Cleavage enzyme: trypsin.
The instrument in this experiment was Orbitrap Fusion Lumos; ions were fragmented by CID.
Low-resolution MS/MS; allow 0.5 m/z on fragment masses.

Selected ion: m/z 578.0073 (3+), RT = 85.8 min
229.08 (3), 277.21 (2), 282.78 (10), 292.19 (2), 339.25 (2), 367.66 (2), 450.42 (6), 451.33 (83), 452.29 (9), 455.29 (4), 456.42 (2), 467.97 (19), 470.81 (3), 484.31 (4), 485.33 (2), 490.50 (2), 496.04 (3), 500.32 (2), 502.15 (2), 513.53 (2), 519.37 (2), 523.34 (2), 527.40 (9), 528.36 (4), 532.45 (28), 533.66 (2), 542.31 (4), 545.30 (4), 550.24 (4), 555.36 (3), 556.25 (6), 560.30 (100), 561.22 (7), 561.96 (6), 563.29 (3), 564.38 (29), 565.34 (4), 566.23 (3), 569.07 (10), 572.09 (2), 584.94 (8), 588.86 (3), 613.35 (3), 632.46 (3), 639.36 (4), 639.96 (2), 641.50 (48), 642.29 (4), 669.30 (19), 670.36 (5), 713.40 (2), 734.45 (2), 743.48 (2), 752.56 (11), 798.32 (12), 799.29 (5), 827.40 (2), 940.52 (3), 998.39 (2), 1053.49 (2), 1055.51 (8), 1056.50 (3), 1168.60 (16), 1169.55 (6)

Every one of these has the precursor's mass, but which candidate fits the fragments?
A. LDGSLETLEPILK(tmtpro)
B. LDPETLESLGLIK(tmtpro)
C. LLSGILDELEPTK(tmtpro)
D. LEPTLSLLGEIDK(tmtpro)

B - LDPETLESLGLIK(tmtpro).

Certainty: 0.99
Fragment assignments:
  451.33 y1
  564.38 y2
  282.78 y2(2+)
  339.25 y3(2+)
  734.45 y4
  467.97 y6(2+)
  532.45 y7(2+)
  588.86 y8(2+)
  639.36 y9(2+)
  752.56 y11(2+)
  229.08 b2
  455.29 b4
  556.25 b5
  669.30 b6
  798.32 b7
  998.39 b9
  1055.51 b10
  1168.60 b11
  584.94 b11(2+)
  641.50 b12(2+)
  523.34 y7-H2O(2+)
  452.29 y1 13C
  456.42 b4 13C
  565.34 y2 13C
  670.36 b6 13C
  799.29 b7 13C
  1056.50 b10 13C
  1169.55 b11 13C